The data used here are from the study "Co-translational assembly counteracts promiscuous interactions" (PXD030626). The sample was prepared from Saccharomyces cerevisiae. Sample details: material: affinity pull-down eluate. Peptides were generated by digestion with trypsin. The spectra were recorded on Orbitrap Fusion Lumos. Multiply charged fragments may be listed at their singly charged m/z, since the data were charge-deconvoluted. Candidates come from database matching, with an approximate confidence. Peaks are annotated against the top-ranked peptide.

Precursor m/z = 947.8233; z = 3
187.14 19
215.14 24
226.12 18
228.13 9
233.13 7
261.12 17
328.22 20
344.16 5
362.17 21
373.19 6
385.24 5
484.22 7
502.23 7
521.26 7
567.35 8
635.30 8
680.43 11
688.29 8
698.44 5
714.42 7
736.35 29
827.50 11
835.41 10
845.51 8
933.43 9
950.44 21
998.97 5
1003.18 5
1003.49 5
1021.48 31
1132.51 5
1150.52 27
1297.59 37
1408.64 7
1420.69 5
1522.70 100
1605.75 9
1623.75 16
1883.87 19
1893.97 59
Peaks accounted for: y5 (521.26); y6 (635.30); y7 (736.35); y8 (835.41); y9 (950.44); y10 (1021.48); y11 (1150.52); y12 (1297.59); y14 (1522.70); y15 (1623.75); y17 (1883.87); y18++ (998.97); b2 (215.14); b3 (328.22); b7 (698.44); b8 (845.51); y11-H2O (1132.51); y15-H2O (1605.75); b6-H2O (567.35); b7-H2O (680.43); b8-H2O (827.50); a2 (187.14); int. PQ (226.12); int. PY-CO (233.13); int. PY (261.12); int. PYT-H2O (344.16); int. PYT (362.17); int. PQF (373.19); int. PQFE (502.23); int. PQFEAD (688.29)
Plausible peptides:
* TIIVASLFLPYTPQFEADVTNSDTAK (prob. 0.99)
Mods: none | Calculated mass: 2840.4484 Da | Mass error: -0.1 ppm | From protein: Trehalose synthase complex regulatory subunit TPS3 (TPS3, P38426) | Taxon: Saccharomyces cerevisiae | Residues the ladder does not order: T1-I2, V4-L7, P10-Y11, P13-Q14, S22-K26